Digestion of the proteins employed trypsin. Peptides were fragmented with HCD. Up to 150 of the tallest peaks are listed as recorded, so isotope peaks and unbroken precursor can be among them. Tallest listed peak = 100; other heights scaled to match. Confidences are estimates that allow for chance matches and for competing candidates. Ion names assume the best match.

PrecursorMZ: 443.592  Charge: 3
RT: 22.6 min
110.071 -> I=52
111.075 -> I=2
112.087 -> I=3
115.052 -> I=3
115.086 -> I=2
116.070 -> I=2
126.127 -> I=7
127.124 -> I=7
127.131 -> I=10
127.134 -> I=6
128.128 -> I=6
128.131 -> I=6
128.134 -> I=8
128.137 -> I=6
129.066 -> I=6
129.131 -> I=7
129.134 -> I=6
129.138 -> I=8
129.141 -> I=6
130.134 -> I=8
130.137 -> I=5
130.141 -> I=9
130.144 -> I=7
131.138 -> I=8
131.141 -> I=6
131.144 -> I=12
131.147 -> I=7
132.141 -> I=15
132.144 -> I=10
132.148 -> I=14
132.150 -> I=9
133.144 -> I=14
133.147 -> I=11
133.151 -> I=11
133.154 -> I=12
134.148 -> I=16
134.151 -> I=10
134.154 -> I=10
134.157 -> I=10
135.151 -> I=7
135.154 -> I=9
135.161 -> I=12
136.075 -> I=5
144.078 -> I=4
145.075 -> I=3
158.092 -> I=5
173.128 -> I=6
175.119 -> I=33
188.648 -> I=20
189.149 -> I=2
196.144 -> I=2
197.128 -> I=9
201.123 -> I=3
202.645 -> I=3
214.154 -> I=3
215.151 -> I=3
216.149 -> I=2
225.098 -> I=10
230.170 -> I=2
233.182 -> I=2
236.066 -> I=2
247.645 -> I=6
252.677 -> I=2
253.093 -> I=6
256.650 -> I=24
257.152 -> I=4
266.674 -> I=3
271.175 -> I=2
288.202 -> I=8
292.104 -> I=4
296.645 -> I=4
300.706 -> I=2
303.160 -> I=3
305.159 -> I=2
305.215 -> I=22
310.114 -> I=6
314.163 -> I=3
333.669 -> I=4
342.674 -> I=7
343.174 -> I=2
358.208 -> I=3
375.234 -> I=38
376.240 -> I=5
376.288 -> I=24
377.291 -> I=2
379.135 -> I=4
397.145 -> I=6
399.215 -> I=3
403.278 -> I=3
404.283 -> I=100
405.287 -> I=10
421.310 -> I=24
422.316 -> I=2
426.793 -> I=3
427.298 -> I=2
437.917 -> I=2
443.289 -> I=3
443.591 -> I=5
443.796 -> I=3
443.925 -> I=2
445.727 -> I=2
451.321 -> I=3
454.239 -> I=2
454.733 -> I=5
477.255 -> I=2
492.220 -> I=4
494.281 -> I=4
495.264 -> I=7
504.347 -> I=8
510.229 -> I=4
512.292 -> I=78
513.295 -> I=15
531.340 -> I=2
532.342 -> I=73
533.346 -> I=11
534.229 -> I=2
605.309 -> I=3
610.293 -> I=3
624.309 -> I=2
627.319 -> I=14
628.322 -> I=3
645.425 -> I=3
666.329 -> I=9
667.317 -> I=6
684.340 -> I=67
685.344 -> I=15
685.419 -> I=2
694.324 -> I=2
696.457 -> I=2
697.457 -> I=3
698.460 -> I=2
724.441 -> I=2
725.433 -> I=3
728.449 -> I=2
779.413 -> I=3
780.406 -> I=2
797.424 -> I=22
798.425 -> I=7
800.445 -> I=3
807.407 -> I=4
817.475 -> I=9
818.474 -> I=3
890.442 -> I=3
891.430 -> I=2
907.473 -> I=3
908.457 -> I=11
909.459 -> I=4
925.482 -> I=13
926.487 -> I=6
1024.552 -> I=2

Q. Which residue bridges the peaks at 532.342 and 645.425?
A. The difference is 113.083, which corresponds to leucine or isoleucine (L/I), residue mass 113.084.

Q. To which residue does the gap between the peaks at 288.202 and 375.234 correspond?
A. A difference of 87.032 is observed; it matches serine (S), residue mass 87.032.

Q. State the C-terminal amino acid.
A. Arginine (R)

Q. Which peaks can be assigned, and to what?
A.
- y1 +R, 175.119
- y2 +L, 288.202
- y3 +S, 375.234
- y4 +H, 512.292
- y4 2+, 256.650
- y5 +D, 627.319
- y5 2+, 314.163
- y6 +G, 684.340
- y6 2+, 342.674
- y7 +I, 797.424
- y7 2+, 399.215
- y8 +Q, 925.482
- b1 +[+304.2071]-V, 404.283
- b2 +Q, 532.342
- b3 +I, 645.425
- b5 +GD, 817.475
- y1-NH3, 158.092
- y2-NH3, 271.175
- y3-NH3, 358.208
- y4-H2O, 494.281
- y4-NH3, 495.264
- y4-H2O 2+, 247.645
- y5-NH3, 610.293
- y5-H2O 2+, 305.159
- y6-H2O, 666.329
- y6-NH3, 667.317
- y6-H2O 2+, 333.669
- y7-H2O, 779.413
- y8-H2O, 907.473
- y8-NH3, 908.457
- y8-H2O 2+, 454.239
- y8-NH3 2+, 454.733
- b4-NH3, 685.419
- b5-NH3, 800.445
- a1, 376.288
- a2, 504.347
- p-NH3 3+, 437.917
- p 3+, 443.591
- internal SL-CO, 173.128
- internal SL, 201.123
- internal HS, 225.098
- internal DH, 253.093
- internal GDH, 310.114
- internal GDHS, 397.145
- H immonium, 110.071
- R-NH3 immonium, 112.087
- cleaved tag, 305.215
- tag reporter, 126.127
- tag reporter, 127.124
- tag reporter, 127.131
- tag reporter, 127.134
- tag reporter, 128.128
- tag reporter, 128.131
- tag reporter, 128.134
- tag reporter, 128.137
- tag reporter, 129.131
- tag reporter, 129.134
- tag reporter, 129.138
- tag reporter, 129.141
- tag reporter, 130.134
- tag reporter, 130.137
- tag reporter, 130.141
- tag reporter, 130.144
- tag reporter, 131.138
- tag reporter, 131.141
- tag reporter, 131.144
- tag reporter, 131.147
- tag reporter, 132.141
- tag reporter, 132.144
- tag reporter, 132.148
- tag reporter, 132.150
- tag reporter, 133.144
- tag reporter, 133.147
- tag reporter, 133.151
- tag reporter, 133.154
- tag reporter, 134.148
- tag reporter, 134.151
- tag reporter, 134.154
- tag reporter, 134.157
- tag reporter, 135.151
- tag reporter, 135.154
- tag reporter, 135.161
- H immonium isotope, 111.075
- y4 2+ isotope, 257.152
- y6 2+ isotope, 343.174
- y3 isotope, 376.240
- a1 isotope, 377.291
- b1 isotope, 405.287
- p 3+ isotope, 443.925
- y4 isotope, 513.295
- b2 isotope, 533.346
- y5 isotope, 628.322
- y6 isotope, 685.344
- y7 isotope, 798.425
- b5 isotope, 818.474
- y8-NH3 isotope, 909.459
- y8 isotope, 926.487

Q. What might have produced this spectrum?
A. [+304.2071]-VQIGDHSLR
Certainty: firm
Other contenders: -